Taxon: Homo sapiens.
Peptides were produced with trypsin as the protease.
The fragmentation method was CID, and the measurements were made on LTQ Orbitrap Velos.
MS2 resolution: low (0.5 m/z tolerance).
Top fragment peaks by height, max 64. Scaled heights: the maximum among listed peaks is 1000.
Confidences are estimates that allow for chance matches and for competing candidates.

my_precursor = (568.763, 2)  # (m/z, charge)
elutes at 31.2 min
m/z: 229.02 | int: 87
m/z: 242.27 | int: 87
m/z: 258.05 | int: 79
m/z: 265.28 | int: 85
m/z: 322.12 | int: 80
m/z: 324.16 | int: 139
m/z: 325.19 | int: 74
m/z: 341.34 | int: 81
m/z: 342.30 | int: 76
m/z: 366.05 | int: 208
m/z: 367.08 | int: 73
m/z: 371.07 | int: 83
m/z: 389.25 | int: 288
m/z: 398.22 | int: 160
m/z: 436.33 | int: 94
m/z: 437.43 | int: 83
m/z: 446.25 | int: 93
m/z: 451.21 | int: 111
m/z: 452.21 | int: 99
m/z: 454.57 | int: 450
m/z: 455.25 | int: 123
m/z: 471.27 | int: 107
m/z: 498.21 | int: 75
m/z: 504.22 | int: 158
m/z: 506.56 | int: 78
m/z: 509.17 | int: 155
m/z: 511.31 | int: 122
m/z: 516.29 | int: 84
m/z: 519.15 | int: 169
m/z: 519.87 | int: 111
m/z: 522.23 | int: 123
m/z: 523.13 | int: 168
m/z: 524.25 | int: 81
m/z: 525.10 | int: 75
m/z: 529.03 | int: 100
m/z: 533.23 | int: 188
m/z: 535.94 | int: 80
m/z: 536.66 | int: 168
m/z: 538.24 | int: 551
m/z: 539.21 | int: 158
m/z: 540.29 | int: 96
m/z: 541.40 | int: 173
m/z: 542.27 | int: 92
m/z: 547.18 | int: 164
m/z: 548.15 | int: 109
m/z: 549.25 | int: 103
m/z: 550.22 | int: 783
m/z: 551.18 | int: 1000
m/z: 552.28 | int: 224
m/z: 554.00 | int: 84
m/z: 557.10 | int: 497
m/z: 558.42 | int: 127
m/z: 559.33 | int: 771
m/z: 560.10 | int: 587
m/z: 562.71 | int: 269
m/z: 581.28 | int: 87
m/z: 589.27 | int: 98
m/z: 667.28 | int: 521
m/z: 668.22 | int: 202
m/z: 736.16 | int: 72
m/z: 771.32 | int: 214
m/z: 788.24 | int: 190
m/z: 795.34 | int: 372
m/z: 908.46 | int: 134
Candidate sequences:
* EVLQESEM(+15.99)R, probability 0.99
Chemical formula: C45H77N13O19S
Theoretical neutral mass: 1135.5179 Da
Share of listed intensity explained: 32%
From protein: Zinc finger protein 148 (ZNF148, Q9UQR1)
Position in protein: 62-70
Protein's organism: Homo sapiens
Order not shown by the fragments: M8-R9
Matched peaks:
m/z: 229.02 | int: 87 | assignment: b2
m/z: 242.27 | int: 87 | assignment: n/a
m/z: 258.05 | int: 79 | assignment: n/a
m/z: 265.28 | int: 85 | assignment: n/a
m/z: 322.12 | int: 80 | assignment: y2
m/z: 324.16 | int: 139 | assignment: b3-H2O
m/z: 325.19 | int: 74 | assignment: n/a
m/z: 341.34 | int: 81 | assignment: n/a
m/z: 342.30 | int: 76 | assignment: n/a
m/z: 366.05 | int: 208 | assignment: n/a
m/z: 367.08 | int: 73 | assignment: n/a
m/z: 371.07 | int: 83 | assignment: n/a
m/z: 389.25 | int: 288 | assignment: n/a
m/z: 398.22 | int: 160 | assignment: y6(2+)
m/z: 436.33 | int: 94 | assignment: n/a
m/z: 437.43 | int: 83 | assignment: n/a
m/z: 446.25 | int: 93 | assignment: n/a
m/z: 451.21 | int: 111 | assignment: y3
m/z: 452.21 | int: 99 | assignment: n/a
m/z: 454.57 | int: 450 | assignment: y7(2+)
m/z: 455.25 | int: 123 | assignment: n/a
m/z: 471.27 | int: 107 | assignment: n/a
m/z: 498.21 | int: 75 | assignment: n/a
m/z: 504.22 | int: 158 | assignment: y8(2+)
m/z: 506.56 | int: 78 | assignment: n/a
m/z: 509.17 | int: 155 | assignment: n/a
m/z: 511.31 | int: 122 | assignment: n/a
m/z: 516.29 | int: 84 | assignment: n/a
m/z: 519.15 | int: 169 | assignment: n/a
m/z: 519.87 | int: 111 | assignment: n/a
m/z: 522.23 | int: 123 | assignment: n/a
m/z: 523.13 | int: 168 | assignment: n/a
m/z: 524.25 | int: 81 | assignment: n/a
m/z: 525.10 | int: 75 | assignment: n/a
m/z: 529.03 | int: 100 | assignment: n/a
m/z: 533.23 | int: 188 | assignment: n/a
m/z: 535.94 | int: 80 | assignment: n/a
m/z: 536.66 | int: 168 | assignment: n/a
m/z: 538.24 | int: 551 | assignment: y4
m/z: 539.21 | int: 158 | assignment: y4 iso1
m/z: 540.29 | int: 96 | assignment: n/a
m/z: 541.40 | int: 173 | assignment: n/a
m/z: 542.27 | int: 92 | assignment: n/a
m/z: 547.18 | int: 164 | assignment: n/a
m/z: 548.15 | int: 109 | assignment: n/a
m/z: 549.25 | int: 103 | assignment: n/a
m/z: 550.22 | int: 783 | assignment: n/a
m/z: 551.18 | int: 1000 | assignment: n/a
m/z: 552.28 | int: 224 | assignment: n/a
m/z: 554.00 | int: 84 | assignment: n/a
m/z: 557.10 | int: 497 | assignment: n/a
m/z: 558.42 | int: 127 | assignment: n/a
m/z: 559.33 | int: 771 | assignment: parent-H2O(2+)
m/z: 560.10 | int: 587 | assignment: n/a
m/z: 562.71 | int: 269 | assignment: n/a
m/z: 581.28 | int: 87 | assignment: b5-H2O
m/z: 589.27 | int: 98 | assignment: n/a
m/z: 667.28 | int: 521 | assignment: y5
m/z: 668.22 | int: 202 | assignment: y5 iso1
m/z: 736.16 | int: 72 | assignment: n/a
m/z: 771.32 | int: 214 | assignment: n/a
m/z: 788.24 | int: 190 | assignment: n/a
m/z: 795.34 | int: 372 | assignment: y6
m/z: 908.46 | int: 134 | assignment: y7